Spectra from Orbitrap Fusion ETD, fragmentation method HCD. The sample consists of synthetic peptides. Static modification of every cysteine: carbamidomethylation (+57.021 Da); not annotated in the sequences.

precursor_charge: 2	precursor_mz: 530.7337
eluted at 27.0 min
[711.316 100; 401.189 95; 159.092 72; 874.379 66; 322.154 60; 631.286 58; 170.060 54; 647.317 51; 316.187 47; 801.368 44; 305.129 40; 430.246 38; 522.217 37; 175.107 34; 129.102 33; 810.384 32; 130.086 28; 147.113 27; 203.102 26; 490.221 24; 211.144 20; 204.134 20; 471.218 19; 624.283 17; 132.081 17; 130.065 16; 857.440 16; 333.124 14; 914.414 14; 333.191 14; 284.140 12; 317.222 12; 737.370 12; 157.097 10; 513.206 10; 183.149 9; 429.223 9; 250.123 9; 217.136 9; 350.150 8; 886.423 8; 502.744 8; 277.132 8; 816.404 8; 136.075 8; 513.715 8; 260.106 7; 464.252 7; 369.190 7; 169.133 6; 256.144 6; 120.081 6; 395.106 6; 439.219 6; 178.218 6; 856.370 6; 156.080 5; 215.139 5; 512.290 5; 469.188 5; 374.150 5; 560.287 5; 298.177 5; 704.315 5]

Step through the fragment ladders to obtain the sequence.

Precursor (2+) at m/z 530.7337: neutral mass 1059.453 Da.

The y series goes from the C-terminus, and its starting value is water plus a proton (19.018):
y1 147.113: +128.095 = K
y2 204.134: +57.021 = G
y3 317.222: +113.088 = L/I
y4 464.252: +147.030 = M(+15.99)
y5 624.283: +160.031 = C(+57.02)
y6 711.316: +87.033 = S
y7 874.379: +163.063 = Y
Subtract the last y ion from the whole peptide (MH+): 186.08 = W

The matched peptide is WYSCM(ox)LGK, calculated mass 1059.452 Da. The ladders do not distinguish L from I.

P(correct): 0.99
Explained peaks:
- y1-H2O, 129.102
- y1-NH3, 130.086
- Imm-Y, 136.075
- y1, 147.113
- Imm-W, 159.092
- y2, 204.134
- y3, 317.222
- a2, 322.154
- b2, 350.150
- internal SCM(ox), 395.106
- y4, 464.252
- precursor-NH3(2+), 522.217
- y5-CH4SO, 560.287
- y5, 624.283
- y6-CH4SO, 647.317
- y6, 711.316
- y7-CH4SO, 810.384
- y7-H2O, 856.370
- y7, 874.379